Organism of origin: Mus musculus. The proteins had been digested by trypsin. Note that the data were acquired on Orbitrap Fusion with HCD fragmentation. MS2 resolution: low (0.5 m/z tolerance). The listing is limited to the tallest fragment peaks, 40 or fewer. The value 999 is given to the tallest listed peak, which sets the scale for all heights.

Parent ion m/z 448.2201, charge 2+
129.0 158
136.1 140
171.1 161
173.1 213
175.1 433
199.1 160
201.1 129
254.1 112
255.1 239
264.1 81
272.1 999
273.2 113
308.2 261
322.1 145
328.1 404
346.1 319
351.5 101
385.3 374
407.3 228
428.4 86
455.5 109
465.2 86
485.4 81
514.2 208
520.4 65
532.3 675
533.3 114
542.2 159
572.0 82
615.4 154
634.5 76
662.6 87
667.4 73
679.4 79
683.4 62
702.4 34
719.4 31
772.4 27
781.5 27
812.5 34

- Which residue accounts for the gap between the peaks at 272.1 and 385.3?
  The step is 113.2; leucine or isoleucine (L/I) has residue mass 113.1 and matches it.

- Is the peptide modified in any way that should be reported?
  Yes: oxidation on M3.

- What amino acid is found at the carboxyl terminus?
  That is arginine (R).

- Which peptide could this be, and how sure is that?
  * ESM[Oxidation]FLPR (high)

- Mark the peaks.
  175.1 is y1; 199.1 is b2-H2O; 254.1 is y2-H2O; 255.1 is y2-NH3; 272.1 is y2; 346.1 is b3-H2O; 385.3 is y3; 532.3 is y4; 533.3 is y4 M+1; 679.4 is y5